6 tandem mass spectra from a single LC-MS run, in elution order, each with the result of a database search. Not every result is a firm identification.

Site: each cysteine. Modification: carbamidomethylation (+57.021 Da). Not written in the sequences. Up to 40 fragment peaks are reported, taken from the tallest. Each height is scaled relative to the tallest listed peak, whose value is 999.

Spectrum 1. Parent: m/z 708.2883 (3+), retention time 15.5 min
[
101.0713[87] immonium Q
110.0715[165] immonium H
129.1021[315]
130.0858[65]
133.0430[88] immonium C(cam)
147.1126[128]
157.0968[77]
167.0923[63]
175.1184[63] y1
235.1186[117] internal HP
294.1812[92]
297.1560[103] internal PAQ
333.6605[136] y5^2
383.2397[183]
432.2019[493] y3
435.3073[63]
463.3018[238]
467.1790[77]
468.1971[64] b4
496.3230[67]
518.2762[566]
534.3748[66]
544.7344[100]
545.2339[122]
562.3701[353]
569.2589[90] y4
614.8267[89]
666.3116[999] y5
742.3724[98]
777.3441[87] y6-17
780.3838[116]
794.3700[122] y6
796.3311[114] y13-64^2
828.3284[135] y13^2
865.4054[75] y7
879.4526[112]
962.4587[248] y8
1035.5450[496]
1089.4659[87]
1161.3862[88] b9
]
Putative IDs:
1. AW[+15.9949]GHPCEM[+15.9949]CPAQPHPCR (prob. 65%)
2. none of these (prob. 35%)

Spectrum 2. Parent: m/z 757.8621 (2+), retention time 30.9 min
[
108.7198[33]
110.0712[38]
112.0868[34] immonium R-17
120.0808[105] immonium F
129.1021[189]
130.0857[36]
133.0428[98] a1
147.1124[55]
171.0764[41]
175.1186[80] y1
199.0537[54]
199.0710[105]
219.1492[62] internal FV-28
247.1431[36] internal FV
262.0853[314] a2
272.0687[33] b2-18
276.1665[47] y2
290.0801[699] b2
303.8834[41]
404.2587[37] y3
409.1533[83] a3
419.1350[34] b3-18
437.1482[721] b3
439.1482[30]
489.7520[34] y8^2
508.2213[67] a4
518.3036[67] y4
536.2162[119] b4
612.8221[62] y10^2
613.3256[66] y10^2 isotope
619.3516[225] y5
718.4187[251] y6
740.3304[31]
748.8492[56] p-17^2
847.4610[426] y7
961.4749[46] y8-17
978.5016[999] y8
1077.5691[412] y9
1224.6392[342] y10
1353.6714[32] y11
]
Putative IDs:
1. CEFVMEVTNKTR at M+1 (prob. 99%)
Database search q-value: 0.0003
From protein: UTP--glucose-1-phosphate uridylyltransferase (UGP2, Q16851)
Species: Homo sapiens
Order taken from the database: none

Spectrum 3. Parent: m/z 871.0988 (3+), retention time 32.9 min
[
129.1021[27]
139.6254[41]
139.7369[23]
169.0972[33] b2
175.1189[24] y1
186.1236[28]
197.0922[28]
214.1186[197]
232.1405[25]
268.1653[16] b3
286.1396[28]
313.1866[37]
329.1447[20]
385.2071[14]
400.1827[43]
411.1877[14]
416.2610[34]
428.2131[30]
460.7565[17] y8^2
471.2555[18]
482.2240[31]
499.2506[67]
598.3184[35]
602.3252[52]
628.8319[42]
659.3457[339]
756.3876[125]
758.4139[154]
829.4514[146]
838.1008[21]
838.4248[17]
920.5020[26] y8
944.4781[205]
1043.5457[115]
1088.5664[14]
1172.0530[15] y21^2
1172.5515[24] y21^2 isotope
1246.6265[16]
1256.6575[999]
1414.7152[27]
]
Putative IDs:
1. APVPSTCSSTFPEELSPPSHQAKR at M+1 (prob. 60%)
2. none of these (prob. 40%)

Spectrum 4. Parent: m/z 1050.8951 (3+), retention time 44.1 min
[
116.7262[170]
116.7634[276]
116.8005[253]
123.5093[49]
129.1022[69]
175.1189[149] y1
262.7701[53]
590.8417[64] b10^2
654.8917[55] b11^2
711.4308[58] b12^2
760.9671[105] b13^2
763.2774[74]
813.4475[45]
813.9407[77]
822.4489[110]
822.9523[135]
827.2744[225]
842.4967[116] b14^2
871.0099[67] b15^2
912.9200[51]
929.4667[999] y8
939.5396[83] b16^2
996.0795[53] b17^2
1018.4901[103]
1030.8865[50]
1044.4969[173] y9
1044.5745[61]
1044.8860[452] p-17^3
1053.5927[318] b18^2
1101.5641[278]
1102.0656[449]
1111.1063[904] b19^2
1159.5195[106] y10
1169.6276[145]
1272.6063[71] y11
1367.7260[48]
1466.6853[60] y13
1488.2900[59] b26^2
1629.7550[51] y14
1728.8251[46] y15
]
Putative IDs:
1. RLNRPLTLSEKIVYGHLDDPASQEIER at M+1 (prob. 90%)
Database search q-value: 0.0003
From protein: Aconitate hydratase, mitochondrial (ACO2, Q99798)
Species: Homo sapiens
Order taken from the database: R1-E10, P20-E26

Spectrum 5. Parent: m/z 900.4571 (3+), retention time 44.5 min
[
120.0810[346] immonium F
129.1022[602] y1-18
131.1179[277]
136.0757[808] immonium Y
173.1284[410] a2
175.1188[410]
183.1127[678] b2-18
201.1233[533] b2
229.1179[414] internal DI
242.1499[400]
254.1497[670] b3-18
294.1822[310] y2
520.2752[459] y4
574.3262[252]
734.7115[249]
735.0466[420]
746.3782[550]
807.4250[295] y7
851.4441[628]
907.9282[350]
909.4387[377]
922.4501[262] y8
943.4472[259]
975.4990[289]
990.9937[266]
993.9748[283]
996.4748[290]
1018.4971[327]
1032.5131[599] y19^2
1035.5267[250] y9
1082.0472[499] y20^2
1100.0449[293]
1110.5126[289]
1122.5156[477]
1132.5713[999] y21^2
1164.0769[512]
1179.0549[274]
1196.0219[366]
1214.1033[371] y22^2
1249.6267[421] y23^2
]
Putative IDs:
1. VTAYTVDVTGREGAKDIDISSPEFK at M+1 (prob. 90%)
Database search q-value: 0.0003
From protein: Neuroblast differentiation-associated protein AHNAK (AHNAK, Q09666)
Species: Homo sapiens
Order taken from the database: V1-T2, D7-D16, I19-S21, P22-E23, F24-K25

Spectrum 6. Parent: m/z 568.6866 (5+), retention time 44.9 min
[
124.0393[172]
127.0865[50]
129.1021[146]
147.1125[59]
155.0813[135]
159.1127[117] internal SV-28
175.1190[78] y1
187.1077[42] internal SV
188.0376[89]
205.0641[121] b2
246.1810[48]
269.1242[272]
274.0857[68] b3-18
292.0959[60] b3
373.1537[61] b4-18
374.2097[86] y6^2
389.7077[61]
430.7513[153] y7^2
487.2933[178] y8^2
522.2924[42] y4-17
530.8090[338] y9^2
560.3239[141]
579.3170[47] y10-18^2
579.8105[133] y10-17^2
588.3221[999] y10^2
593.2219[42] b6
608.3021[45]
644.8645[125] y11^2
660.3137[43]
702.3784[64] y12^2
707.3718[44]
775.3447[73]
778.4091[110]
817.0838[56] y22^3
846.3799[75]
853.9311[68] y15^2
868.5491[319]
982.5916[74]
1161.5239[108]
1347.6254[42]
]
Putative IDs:
1. GM[+15.9949]SVSDLADKLSTDDLN[+0.9840]SLIAHAHRR (prob. 98%)
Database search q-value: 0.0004
From protein: MICOS complex subunit MIC60 (IMMT, Q16891)
Species: Homo sapiens
Order taken from the database: G1-M2, S5-D6, L7-L11, S12-D14, A21-R25

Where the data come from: The origin of the sample is Homo sapiens. Conditions of this sample: material: right atrium biopsy; clinical group: mitral valve regurgitation; fraction: 1. Protein cleavage by trypsin. Mass spectrometer Q Exactive, fragmentation HCD.